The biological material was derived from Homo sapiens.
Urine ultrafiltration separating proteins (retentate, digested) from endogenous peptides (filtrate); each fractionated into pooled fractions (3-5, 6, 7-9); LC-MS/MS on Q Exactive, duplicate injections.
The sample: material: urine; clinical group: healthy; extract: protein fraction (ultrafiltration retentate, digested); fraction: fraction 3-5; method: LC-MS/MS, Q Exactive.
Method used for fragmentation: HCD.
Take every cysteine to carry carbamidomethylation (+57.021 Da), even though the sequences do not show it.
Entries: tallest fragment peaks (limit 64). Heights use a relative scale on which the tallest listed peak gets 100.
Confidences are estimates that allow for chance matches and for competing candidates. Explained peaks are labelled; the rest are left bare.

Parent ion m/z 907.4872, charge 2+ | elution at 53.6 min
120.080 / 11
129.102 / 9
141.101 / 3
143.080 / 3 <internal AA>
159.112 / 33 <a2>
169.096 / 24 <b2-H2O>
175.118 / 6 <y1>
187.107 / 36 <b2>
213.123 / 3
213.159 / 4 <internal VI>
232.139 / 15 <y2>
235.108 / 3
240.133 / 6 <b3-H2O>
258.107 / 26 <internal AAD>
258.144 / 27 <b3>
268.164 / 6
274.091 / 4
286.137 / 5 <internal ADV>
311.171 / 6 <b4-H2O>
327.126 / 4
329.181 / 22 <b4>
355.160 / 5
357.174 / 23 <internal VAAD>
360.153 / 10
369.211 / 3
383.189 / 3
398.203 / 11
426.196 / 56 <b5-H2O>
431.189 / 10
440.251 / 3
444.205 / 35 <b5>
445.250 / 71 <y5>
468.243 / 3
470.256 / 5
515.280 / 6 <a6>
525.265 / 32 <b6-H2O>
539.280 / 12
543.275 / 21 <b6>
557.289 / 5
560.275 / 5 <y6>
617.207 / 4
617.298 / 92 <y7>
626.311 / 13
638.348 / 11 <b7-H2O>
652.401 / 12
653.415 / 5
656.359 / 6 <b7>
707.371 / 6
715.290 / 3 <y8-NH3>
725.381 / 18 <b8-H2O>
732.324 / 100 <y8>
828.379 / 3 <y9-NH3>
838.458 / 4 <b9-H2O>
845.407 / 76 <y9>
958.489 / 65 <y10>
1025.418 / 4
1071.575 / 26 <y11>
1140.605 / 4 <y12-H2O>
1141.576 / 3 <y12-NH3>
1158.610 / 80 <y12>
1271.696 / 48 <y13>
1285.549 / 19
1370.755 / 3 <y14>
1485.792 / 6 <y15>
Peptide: SVAADVISLLLN[+0.9840]GDGGVGR
Probability: 0.99
Other candidates: none close
Mods: deamidation on N12
Formula: C77H132N22O28
Matched intensity: 85%
Bond coverage: 15 of 18
From protein: Thrombomodulin (THBD, P07204)
Protein positions: 65-83